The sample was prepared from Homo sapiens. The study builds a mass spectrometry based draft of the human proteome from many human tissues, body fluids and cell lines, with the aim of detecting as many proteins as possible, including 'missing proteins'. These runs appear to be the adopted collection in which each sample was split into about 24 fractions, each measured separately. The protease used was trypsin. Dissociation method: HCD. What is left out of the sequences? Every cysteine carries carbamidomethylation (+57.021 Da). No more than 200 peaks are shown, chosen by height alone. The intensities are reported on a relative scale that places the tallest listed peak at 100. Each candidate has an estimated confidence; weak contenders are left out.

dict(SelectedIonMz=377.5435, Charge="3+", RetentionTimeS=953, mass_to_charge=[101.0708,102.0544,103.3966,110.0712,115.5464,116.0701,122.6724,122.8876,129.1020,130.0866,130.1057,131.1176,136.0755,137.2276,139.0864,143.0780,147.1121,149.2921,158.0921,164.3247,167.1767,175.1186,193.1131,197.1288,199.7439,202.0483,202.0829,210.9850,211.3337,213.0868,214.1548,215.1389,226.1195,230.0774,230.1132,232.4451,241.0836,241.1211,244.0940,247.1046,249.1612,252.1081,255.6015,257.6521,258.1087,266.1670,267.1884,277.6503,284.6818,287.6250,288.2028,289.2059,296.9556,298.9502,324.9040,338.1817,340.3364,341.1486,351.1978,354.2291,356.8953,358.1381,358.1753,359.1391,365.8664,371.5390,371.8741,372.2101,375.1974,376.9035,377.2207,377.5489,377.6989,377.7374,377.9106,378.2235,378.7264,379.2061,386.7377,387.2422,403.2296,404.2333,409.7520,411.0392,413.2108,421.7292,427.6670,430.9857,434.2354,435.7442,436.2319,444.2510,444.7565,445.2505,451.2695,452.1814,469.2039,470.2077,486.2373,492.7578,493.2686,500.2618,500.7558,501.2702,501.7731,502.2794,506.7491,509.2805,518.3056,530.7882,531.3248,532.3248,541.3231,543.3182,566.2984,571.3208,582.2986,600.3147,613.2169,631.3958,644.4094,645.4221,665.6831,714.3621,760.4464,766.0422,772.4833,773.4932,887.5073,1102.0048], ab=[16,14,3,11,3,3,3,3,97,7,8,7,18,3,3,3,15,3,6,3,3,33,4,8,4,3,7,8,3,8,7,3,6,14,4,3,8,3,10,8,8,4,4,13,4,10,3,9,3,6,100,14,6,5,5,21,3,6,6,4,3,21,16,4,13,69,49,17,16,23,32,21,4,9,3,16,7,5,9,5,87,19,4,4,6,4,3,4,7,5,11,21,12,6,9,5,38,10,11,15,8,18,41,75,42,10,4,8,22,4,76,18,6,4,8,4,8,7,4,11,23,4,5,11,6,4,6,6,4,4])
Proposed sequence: KNDQIKDLR isolated at M+1 (prob. 90%)
PTMs: none
Chemical formula: C47H84N16O16
Calculated monoisotopic mass: 1128.6251 Da
Explained intensity: 54%
Bonds covered: 8 of 8
From protein: Leucine zipper transcription factor-like protein 1 (LZTFL1, Q9NQ48)
Location: 281-289
Measured neutral mass: 1129.609 Da (M+1 peak)
Order taken from the database: none
Fragment annotation:
288.2028,y2
403.2296,y3
531.3248,y4
501.2702,y8 2+
371.5390,prec-NH3 3+
371.8741,prec-NH3 3+ 13C
501.7731,y8 2+ 13C
469.2039,b4-NH3
175.1186,y1
644.4094,y5
444.2510,y7 2+
358.1381,internal NDQ
404.2333,y3 13C
532.3248,y4 13C
372.2101,prec-NH3 3+ 13C2
358.1753,b3
101.0708,Imm-Q
492.7578,y8-NH3 2+
289.2059,y2 13C
230.0774,internal ND
257.6521,y4-NH3 2+
444.7565,y7 2+ 13C
486.2373,b4
502.2794,y8 2+ 13C2
266.1670,y4 2+
244.0940,internal DQ
470.2077,b4-NH3 13C
386.7377,y6 2+
582.2986,b5-NH3
202.0829,internal ND-CO
413.2108,b7-NH3 2+
226.1195,b2-NH3
341.1486,b3-NH3
158.0921,y1-NH3
387.2422,y6 2+ 13C
435.7442,y7-NH3 2+
421.7292,b7 2+
887.5073,y7
359.1391,internal NDQ 13C
193.1131,y3-H2O 2+